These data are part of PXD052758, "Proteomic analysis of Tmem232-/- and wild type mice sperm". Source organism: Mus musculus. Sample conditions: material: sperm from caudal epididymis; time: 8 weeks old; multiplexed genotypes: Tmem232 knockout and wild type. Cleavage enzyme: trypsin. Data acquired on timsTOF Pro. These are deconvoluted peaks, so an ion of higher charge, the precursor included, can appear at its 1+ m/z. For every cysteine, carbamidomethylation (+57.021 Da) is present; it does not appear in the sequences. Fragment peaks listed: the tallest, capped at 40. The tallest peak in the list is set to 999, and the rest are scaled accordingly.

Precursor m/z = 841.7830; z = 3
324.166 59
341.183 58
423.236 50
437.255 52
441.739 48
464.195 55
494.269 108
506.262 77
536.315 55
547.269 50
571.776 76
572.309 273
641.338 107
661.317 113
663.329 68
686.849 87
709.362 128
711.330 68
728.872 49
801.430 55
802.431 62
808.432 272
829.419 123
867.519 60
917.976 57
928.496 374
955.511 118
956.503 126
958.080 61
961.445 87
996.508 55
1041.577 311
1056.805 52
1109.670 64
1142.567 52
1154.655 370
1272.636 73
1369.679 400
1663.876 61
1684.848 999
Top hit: SSLFAVSHVLIPMWFVHYYVK
Reliability: 99%
Also possible: none close
PTMs: none
Theoretical neutral mass: 2522.3184 Da
Precursor error: +3.5 ppm
Organism: Mus musculus
Observed mass: 2522.327 Da
Annotated peaks:
mz,ion
324.166,VSH internal
423.236,VSHV internal
464.195,HYY internal
506.262,b_5
547.269,FVHY internal
572.309,y_4
661.317,PMWFV internal
709.362,y_5
801.430,a_8
808.432,y_6
829.419,b_8
928.496,b_9
955.511,y_7
1041.577,b_10
1154.655,b_11
1272.636,y_9
1369.679,y_10